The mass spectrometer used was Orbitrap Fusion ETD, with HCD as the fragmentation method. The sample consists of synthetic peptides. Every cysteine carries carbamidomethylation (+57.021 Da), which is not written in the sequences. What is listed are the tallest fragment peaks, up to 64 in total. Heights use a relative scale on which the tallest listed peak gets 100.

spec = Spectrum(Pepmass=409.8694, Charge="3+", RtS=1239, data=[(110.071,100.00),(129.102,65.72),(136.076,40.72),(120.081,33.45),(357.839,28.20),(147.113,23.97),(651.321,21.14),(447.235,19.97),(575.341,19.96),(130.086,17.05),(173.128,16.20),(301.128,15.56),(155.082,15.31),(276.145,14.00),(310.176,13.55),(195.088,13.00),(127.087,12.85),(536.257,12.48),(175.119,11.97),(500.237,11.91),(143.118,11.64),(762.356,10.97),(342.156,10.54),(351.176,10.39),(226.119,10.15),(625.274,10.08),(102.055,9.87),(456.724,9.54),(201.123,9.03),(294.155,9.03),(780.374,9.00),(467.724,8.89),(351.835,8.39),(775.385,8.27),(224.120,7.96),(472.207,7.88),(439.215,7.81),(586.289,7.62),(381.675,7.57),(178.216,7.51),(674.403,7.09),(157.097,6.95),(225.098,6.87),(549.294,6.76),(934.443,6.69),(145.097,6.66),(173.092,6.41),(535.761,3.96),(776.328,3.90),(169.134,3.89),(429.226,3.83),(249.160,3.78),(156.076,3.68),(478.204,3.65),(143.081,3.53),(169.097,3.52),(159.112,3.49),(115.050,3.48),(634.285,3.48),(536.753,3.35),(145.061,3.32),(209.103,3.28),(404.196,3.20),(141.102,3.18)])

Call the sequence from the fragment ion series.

Taking the precursor at m/z 409.8694 with its charge of 3+, we get a neutral mass of 1226.586 Da.

y-ion ladder, read starting at the C-terminus, from H2O plus a proton (19.018):
y1 147.113: +128.095 = K
y2 310.176: +163.063 = Y
y3 447.235: +137.059 = H
y5 651.321: +204.086 = perhaps F + G (order unknown)
y6 780.374: +129.053 = E
y8 934.443: +154.069 = perhaps G + P (order unknown)
Final y -> MH+: 293.15 = perhaps H + R (order unknown)

Stepping through the b ions from the N-terminus, beginning from a proton (1.007):
b 157.097: +156.090 = perhaps R, or G + V (order unknown)
b 294.155: +137.058 = H
b 351.176: +57.021 = G
b 634.285: +283.109 = an unresolved gap

b 351.176 plus y 780.374 differs from the neutral mass plus two protons by 97.05 = P
b 634.285 plus y 651.321 differs from the neutral mass plus two protons by 57.01 = G
b 634.285 plus y 447.235 differs from the neutral mass plus two protons by 147.08 = F

These singly charged ions give only part of the sequence: [156.090 Da]HGPEGFHYK.

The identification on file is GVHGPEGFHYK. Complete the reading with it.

- GV: calculated 156.090, observed 156.090
Calculated mass 1226.583 Da; observed 1226.586 Da.

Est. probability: 0.99
Peak labels: immonium E at 102.055; immonium H at 110.071; immonium F at 120.081; internal GP-CO at 127.087; a(2) at 129.102; y(1)-NH3 at 130.086; immonium Y at 136.076; y(1) at 147.113; internal GP at 155.082; b(2) at 157.097; internal HG at 195.088; y(3)++ at 224.120; b(3)-H2O at 276.145; b(3) at 294.155; internal HY at 301.128; y(2) at 310.176; internal GFH at 342.156; b(4) at 351.176; y(9)+++ at 357.839; precursor-NH3+++ at 404.196; y(3)-H2O at 429.226; y(7)++ at 439.215; y(3) at 447.235; y(8)++ at 467.724; y(9)++ at 536.257; y(9)++ iso1 at 536.753; b(7) at 634.285; y(5) at 651.321; y(6)-H2O at 762.356; y(6) at 780.374; y(8) at 934.443